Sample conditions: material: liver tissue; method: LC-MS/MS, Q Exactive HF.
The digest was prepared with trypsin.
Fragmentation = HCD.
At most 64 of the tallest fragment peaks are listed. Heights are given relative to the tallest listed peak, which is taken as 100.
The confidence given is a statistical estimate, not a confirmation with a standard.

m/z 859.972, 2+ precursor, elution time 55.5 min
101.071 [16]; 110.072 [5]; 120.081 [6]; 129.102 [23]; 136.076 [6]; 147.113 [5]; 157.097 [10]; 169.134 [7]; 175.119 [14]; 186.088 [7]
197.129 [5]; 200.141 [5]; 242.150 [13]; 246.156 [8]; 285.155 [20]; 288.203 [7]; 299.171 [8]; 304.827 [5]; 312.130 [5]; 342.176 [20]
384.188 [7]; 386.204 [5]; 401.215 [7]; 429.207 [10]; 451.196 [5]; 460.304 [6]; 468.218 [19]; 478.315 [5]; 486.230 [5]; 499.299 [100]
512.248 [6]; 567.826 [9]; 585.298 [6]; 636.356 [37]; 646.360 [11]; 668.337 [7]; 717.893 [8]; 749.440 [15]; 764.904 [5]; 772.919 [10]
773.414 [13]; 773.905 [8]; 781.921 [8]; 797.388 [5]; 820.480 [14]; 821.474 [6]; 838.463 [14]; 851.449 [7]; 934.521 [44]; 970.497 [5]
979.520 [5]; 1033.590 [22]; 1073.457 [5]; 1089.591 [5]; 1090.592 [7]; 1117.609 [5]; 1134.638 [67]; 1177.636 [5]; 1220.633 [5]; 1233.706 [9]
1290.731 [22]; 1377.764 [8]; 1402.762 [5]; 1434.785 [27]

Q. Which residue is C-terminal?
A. The residue is arginine (R).

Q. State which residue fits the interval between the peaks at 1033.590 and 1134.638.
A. With a residue mass of 101.048, threonine (T) matches the gap of 101.048.

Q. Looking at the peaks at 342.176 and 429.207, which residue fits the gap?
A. The distance between the peaks is 87.031, which fits the residue mass of serine (S), 87.032.

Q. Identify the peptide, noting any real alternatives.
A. {"(carb)-LQGSGVTVNALHPGVAR": "99%"}

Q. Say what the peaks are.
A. 175.119 -> y1 | 246.156 -> y2 | 499.299 -> y5 | 636.356 -> y6 | 749.440 -> y7 | 820.480 -> y8 | 934.521 -> y9 | 1033.590 -> y10 | 1134.638 -> y11 | 567.826 -> y11 2+ | 1233.706 -> y12 | 1290.731 -> y13 | 1377.764 -> y14 | 1434.785 -> y15 | 717.893 -> y15 2+ | 781.921 -> y16 2+ | 157.097 -> b1 | 285.155 -> b2 | 342.176 -> b3 | 429.207 -> b4 | 486.230 -> b5 | 585.298 -> b6 | 970.497 -> b10 | 1220.633 -> b12 | 772.919 -> b16 2+ | 1117.609 -> y11-NH3 | 773.414 -> y16-NH3 2+ | 468.218 -> b5-H2O | 668.337 -> b7-H2O | 129.102 -> a1 | 401.215 -> a4 | 851.449 -> precursor-NH3 2+ | 186.088 -> internal QG | 299.171 -> internal NAL | 386.204 -> internal TVNA | 101.071 -> Imm-Q | 110.072 -> Imm-H